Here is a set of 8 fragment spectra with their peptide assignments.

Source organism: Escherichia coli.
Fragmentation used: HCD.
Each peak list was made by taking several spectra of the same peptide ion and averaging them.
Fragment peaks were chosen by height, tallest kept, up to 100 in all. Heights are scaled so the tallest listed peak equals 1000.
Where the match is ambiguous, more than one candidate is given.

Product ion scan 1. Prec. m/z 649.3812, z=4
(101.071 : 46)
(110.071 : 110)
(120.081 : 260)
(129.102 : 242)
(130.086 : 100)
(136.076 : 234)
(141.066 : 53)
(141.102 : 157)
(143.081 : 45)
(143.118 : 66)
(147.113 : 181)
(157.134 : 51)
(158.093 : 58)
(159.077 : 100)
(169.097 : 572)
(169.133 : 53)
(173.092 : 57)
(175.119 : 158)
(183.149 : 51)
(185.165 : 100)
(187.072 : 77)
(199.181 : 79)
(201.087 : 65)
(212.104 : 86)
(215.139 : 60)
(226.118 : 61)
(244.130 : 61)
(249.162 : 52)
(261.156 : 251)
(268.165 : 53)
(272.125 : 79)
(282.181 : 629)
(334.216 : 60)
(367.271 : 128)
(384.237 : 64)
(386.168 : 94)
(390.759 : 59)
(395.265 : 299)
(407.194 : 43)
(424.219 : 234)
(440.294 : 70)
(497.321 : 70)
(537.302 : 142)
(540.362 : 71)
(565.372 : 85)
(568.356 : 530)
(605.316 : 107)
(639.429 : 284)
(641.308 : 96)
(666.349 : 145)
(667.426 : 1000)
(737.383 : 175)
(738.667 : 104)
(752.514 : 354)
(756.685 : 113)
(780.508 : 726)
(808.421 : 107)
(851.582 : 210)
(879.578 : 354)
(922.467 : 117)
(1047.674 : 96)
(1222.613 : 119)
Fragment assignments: y1 +K 147.113 | y2 +N 261.156 | y3 +Y 424.219 | y4 +I 537.302 | y5 +E 666.349 | y6 +A 737.383 | y7 +A 808.421 | y8 +N 922.467 | y12 1222.613 | b3 +RNI 384.237 | b4 +L 497.321 | b4²⁺ 249.162 | b5 +A 568.356 | b6 +V 667.426 | b6²⁺ 334.216 | b7 +I 780.508 | b7²⁺ 390.759 | b8 +V 879.578 | b8²⁺ 440.294 | b10 +PA 1047.674 | y1-H2O 129.102 | y1-NH3 130.086 | y2-NH3 244.130 | y3-NH3 407.194 | a5 540.362 | a6 639.429 | a7 752.514 | a8 851.582 | int GT-H2O 141.066 | int PA-CO 141.102 | int AA 143.081 | int GT 159.077 | int PA 169.097 | int TA 173.092 | int AE 201.087 | int VPA 268.165 | int AAE 272.125 | int PAL 282.181 | int NAAE 386.168 | int PALL 395.265 | int PALLVA 565.372
Assignment: RNILAVIVPALLVAGTANAAEIYNK
Confidence in the match: 99%
Next best: nothing close
Bond coverage: 16 of 24

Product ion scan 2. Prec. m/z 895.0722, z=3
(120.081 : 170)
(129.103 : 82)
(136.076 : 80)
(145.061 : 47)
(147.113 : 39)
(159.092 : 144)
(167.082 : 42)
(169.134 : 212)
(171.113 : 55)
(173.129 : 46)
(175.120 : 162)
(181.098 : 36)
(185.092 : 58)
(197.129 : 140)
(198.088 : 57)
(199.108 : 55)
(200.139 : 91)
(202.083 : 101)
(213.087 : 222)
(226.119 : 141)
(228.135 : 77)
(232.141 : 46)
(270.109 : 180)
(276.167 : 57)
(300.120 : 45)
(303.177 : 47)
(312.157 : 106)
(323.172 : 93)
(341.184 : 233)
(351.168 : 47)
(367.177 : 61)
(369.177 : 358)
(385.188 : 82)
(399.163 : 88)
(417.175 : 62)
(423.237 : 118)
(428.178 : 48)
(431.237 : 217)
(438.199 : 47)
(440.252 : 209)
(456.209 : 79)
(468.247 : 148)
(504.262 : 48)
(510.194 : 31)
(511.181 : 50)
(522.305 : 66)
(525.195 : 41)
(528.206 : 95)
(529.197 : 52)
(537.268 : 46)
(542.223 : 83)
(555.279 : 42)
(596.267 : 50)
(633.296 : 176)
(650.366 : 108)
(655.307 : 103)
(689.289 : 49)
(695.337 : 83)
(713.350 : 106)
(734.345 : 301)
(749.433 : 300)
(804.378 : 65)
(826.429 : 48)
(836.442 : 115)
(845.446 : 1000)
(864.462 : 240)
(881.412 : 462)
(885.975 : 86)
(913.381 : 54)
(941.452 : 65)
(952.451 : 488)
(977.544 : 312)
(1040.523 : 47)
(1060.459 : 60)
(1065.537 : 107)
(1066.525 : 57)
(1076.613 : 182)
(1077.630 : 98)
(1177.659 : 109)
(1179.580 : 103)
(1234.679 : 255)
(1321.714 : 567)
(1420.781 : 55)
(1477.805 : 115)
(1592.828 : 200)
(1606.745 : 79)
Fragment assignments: y1 +R 175.120 | y2 +G 232.141 | y3 +A 303.177 | y4 +Q 431.237 | y6 +SD 633.296 | y7 +T 734.345 | y8 +F 881.412 | y9 +A 952.451 | y10 +L 1065.537 | y11 +N 1179.580 | y15 1606.745 | b2 +SN 202.083 | b4 +NT 417.175 | b4-H2O 399.163 | b5-H2O 528.206 | int PDS 300.120 | int PTW-H2O 367.177 | int PTW 385.188 | int PDSQ 428.178 | int PDSQN 542.223 | int PDSQNL 655.307 | imm F 120.081 | imm W 159.092 | y10+i 1066.525
Assignment: SNNTEPTWFPDSQNLAFTSDQAGR
Confidence in the match: 99%
Next best: nothing close
Bond coverage: 13 of 23

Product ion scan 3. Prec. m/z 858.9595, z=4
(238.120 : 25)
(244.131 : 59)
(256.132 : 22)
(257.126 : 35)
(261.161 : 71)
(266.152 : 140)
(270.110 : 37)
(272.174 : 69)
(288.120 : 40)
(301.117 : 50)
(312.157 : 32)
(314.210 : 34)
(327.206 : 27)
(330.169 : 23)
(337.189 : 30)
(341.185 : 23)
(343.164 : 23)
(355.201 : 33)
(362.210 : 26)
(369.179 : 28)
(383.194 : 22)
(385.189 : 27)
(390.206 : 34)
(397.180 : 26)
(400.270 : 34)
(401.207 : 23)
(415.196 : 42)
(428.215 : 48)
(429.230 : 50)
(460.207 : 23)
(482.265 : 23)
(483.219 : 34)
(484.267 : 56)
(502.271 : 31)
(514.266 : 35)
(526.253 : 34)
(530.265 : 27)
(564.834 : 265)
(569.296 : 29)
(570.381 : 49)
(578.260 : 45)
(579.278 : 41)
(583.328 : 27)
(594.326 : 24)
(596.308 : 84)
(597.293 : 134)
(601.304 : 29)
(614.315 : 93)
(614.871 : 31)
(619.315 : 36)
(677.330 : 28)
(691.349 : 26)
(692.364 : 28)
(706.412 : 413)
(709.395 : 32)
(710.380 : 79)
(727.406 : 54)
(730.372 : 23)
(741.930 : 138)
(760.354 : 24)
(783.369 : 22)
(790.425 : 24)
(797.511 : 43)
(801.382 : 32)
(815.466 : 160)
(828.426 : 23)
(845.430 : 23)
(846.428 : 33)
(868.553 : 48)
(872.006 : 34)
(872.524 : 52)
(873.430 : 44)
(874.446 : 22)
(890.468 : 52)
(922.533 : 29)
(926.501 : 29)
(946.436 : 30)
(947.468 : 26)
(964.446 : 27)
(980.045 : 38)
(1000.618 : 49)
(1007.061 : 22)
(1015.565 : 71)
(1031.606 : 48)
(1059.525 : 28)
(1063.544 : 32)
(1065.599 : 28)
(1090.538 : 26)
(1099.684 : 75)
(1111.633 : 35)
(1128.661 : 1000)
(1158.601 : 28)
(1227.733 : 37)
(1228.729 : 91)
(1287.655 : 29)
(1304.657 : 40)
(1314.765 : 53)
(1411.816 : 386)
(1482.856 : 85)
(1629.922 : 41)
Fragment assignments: y2 +PR 272.174 | y3 +K 400.270 | y5 +GL 570.381 | y7 +NL 797.511 | y9 +YA 1031.606 | y10 +P 1128.661 | y10²⁺ 564.834 | y11 +V 1227.733 | y12 +S 1314.765 | y13 +P 1411.816 | y13²⁺ 706.412 | y14 +A 1482.856 | y14²⁺ 741.930 | y15 +F 1629.922 | y15²⁺ 815.466 | y16²⁺ +L 872.006 | y17²⁺ +T 922.533 | y18²⁺ +D 980.045 | y19²⁺ +A 1015.565 | b3 +SLI 314.210 | b6 +DNA 614.315 | b7 +L 727.406 | b8 +Y 890.468 | b12 1304.657 | y10-NH3 1111.633 | y19-NH3²⁺ 1007.061 | b5-NH3 526.253 | b6-H2O 596.308 | b6-NH3 597.293 | b7-H2O 709.395 | int APS-H2O 238.120 | int APS 256.132 | int QQ 257.126 | int LF 261.161 | int ADT-H2O 270.110 | int ADT 288.120 | int DNA 301.117 | int DTL-H2O 312.157 | int DTL 330.169 | int IDN 343.164 | int APSV 355.201 | int TLF 362.210 | int ADTL 401.207 | int GTQQ 415.196
Assignment: SLIDNALYGTQQVADTLFAPSVPYANLGLKPR
Confidence in the match: 99%
Next best: nothing close
Bond coverage: 20 of 31

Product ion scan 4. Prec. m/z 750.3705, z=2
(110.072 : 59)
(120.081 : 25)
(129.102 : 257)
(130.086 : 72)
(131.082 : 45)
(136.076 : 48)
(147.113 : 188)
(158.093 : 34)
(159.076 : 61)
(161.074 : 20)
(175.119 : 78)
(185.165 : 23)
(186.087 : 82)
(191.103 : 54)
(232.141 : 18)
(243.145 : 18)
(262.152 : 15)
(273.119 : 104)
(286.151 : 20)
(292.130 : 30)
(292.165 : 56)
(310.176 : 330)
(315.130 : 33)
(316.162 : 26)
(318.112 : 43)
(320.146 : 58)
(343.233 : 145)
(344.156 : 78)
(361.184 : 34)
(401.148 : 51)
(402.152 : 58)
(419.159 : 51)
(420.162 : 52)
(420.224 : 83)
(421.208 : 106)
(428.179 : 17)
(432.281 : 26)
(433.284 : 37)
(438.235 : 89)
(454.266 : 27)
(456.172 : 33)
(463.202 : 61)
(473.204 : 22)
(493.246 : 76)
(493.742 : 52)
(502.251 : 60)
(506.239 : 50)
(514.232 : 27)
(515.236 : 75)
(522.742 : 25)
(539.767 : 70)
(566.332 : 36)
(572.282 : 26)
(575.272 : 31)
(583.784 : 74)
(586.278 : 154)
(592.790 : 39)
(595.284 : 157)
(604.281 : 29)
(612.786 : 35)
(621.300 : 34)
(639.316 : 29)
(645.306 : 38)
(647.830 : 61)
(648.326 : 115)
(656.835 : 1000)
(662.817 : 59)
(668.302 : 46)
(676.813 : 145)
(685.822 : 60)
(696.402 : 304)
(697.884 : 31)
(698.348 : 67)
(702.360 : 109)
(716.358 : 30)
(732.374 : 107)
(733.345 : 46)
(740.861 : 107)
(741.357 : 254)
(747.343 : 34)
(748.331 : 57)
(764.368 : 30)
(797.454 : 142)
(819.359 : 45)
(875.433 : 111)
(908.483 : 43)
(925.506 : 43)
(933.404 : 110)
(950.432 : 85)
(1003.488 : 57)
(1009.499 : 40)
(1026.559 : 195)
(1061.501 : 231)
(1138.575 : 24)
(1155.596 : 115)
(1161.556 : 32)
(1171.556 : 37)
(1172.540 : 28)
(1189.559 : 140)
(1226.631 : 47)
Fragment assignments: y1 +K 147.113 | y3 +PV 343.233 | y6 +PQQ 696.402 | y7 +T 797.454 | y8 +Q 925.506 | y9 +T 1026.559 | y10 +E 1155.596 | y11 +A 1226.631 | b2 +SA 159.076 | y1-H2O 129.102 | y1-NH3 130.086 | y4-NH3 454.266 | y8-NH3 908.483 | y10-NH3 1138.575 | y12-NH3²⁺ 662.817 | y13-NH3²⁺ 698.348 | b5-H2O 456.172 | a2 131.082 | precursor-H2O²⁺ 741.357
Assignment: SAN(+0.98)AETQTPQQPVK
Confidence in the match: 99%
Next best: nothing close
Bond coverage: 9 of 13

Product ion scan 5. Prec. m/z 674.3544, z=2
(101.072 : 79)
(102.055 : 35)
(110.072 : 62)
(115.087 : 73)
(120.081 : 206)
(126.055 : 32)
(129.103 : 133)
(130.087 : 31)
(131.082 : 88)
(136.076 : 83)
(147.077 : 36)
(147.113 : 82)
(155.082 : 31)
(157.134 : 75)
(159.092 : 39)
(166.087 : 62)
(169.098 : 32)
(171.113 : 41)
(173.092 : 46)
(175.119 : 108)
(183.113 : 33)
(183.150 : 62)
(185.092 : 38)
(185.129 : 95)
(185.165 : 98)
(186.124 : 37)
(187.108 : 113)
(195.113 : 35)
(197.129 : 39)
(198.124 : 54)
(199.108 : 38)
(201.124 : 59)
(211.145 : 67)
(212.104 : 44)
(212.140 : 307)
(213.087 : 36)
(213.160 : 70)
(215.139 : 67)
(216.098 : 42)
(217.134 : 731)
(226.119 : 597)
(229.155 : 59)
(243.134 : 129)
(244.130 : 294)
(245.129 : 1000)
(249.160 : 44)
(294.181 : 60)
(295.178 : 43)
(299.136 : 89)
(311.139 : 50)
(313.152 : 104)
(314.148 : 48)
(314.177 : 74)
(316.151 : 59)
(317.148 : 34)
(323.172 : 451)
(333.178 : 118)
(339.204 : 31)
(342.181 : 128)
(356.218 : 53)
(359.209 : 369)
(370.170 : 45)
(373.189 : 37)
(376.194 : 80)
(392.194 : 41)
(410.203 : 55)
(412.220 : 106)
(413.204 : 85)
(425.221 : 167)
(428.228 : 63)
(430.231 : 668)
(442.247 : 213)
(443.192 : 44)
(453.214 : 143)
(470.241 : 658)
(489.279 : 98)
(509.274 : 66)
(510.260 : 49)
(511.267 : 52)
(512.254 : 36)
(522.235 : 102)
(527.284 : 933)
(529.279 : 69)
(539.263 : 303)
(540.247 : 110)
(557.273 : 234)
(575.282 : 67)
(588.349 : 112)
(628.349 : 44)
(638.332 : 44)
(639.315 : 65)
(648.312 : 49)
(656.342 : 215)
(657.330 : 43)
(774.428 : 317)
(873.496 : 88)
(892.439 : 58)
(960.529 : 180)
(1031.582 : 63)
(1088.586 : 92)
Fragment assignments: y1 +R 175.119 | y3 +SN 376.194 | y4 +L 489.279 | y5 +V 588.349 | y6 +W 774.428 | y7 +V 873.496 | y8 +S 960.529 | y10 +GA 1088.586 | b4 317.148 | b4-H2O 299.136 | b5-H2O 370.170 | a2 131.082 | imm W 159.092
Assignment: SATGASVWVLSNR
Confidence in the match: 90%
Next best: nothing close
Bond coverage: 9 of 12

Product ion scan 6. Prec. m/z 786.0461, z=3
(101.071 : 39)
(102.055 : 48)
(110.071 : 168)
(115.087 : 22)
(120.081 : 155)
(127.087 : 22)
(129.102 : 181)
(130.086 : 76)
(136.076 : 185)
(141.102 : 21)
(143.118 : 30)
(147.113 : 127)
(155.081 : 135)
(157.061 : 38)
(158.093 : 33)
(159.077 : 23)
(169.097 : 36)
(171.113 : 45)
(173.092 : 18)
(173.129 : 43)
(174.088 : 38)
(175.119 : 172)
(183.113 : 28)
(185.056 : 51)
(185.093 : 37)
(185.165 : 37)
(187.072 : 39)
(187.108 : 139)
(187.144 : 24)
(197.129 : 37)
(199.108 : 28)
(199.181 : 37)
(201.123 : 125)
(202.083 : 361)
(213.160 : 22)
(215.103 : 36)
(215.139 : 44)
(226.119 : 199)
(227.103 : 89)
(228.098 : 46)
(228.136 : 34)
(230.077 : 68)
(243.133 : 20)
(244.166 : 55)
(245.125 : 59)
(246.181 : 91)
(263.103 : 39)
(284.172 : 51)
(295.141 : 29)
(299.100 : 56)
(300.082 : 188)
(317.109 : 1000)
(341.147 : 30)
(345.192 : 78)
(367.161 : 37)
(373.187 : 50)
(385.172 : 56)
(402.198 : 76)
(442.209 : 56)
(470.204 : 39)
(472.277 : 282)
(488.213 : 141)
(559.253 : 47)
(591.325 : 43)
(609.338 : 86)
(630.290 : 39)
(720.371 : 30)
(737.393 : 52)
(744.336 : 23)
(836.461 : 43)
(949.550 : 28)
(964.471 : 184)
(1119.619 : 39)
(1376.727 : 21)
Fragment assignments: y1 +K 147.113 | y2 +V 246.181 | y4 +PE 472.277 | y5 +H 609.338 | y6 +Q 737.393 | y7 +V 836.461 | y8 +L 949.550 | y13²⁺ 720.371 | b2 +SN 202.083 | b3 +D 317.109 | y1-H2O 129.102 | y1-NH3 130.086 | y5-H2O 591.325 | y10-CH4SO 1119.619 | b2-NH3 185.056 | b3-H2O 299.100 | b3-NH3 300.082 | a2 174.088 | int PG-CO 127.087 | int PG 155.081 | int DA-CO 159.077 | int LV-CO 185.165 | int DA 187.072 | int PE-CO 199.108 | int LV 213.160 | int PGA 226.119 | int PE 227.103 | int VQ 228.136 | int ND 230.077 | int FD 263.103 | int PGAF 373.187 | int PGAFD 488.213 | int PGAFDA 559.253 | imm Q 101.071 | imm E 102.055 | imm H 110.071 | imm F 120.081
Assignment: SNDIPGAFDAANSM(+15.99)LVQHPEVK
Confidence in the match: 90%
Next best: nothing close
Bond coverage: 10 of 21

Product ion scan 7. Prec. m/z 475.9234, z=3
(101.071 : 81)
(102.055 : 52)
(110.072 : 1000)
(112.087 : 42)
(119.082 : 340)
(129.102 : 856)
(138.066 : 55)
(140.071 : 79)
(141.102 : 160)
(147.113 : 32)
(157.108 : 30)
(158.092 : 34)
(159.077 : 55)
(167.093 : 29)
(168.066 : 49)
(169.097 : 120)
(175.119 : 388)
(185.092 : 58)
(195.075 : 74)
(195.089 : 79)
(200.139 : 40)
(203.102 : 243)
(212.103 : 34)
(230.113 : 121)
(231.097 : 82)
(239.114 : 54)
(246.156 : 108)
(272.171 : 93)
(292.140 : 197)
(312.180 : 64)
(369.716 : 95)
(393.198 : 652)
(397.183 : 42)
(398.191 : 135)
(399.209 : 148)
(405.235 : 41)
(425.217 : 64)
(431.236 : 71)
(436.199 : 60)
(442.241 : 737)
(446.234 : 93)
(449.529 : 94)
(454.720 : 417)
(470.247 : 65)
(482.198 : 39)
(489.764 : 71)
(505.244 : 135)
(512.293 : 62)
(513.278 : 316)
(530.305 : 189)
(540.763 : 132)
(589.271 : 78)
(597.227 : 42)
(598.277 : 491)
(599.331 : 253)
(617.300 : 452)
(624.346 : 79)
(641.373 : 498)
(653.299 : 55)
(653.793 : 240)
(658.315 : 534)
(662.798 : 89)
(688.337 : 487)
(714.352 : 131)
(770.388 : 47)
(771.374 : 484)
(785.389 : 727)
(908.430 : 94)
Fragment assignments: y1 +R 175.119 | y3 +QQ 431.236 | y5 +GE 617.300 | y6 +A 688.337 | y7 +P 785.389 | y7²⁺ 393.198 | b4 442.241 | b5 +A 513.278 | b6 +K 641.373 | b7²⁺ +P 369.716 | b8²⁺ +A 405.235 | y1-H2O 157.108 | y1-NH3 158.092 | b4-NH3 425.217 | b6-NH3 624.346 | precursor-NH3³⁺ 470.247 | imm Q 101.071 | imm E 102.055 | imm R-NH3 112.087
Assignment: RLGDAKPAGEQQR
Confidence in the match: 99%
Next best: nothing close
Bond coverage: 7 of 12

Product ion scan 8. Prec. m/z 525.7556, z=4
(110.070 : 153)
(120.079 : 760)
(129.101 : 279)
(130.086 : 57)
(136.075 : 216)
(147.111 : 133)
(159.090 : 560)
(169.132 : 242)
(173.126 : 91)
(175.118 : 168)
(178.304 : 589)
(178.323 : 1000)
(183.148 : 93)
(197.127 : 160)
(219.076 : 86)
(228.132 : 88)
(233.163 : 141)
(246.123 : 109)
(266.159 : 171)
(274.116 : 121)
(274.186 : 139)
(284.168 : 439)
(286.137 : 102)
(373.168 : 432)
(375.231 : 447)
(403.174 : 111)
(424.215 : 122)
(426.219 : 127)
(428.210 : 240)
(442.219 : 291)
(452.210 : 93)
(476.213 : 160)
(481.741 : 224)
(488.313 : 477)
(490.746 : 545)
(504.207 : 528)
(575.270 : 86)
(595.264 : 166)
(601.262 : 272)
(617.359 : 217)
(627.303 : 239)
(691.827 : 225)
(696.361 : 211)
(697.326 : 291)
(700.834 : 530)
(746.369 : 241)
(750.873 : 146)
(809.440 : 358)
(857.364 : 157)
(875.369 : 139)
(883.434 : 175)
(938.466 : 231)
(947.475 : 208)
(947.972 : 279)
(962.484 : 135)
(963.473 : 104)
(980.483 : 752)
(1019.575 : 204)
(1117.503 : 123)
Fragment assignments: y1 +K 147.111 | y2 +H 284.168 | y6 746.369 | y7 +H 883.434 | y7²⁺ 442.219 | y8 +P 980.483 | y8²⁺ 490.746 | y10²⁺ +SW 627.303 | y11²⁺ +F 700.834 | b4 373.168 | b5 +M 504.207 | b6 +P 601.262 | y1-H2O 129.101 | y1-NH3 130.086 | y2-H2O 266.159 | y8-H2O 962.484 | y8-H2O²⁺ 481.741 | y9-NH3²⁺ 575.270 | y11-H2O²⁺ 691.827 | a5 476.213 | int PV-CO 169.132 | int PV 197.127 | int SW-CO 246.123 | int SW 274.116 | int GID 286.137 | int PHFSLD 697.326 | imm H 110.070 | imm F 120.079 | imm W 159.090 | y8-H2O+i 963.473
Assignment: SGIDMPVFSWPHFSLDHK
Confidence in the match: 99%
Next best: nothing close
Bond coverage: 10 of 17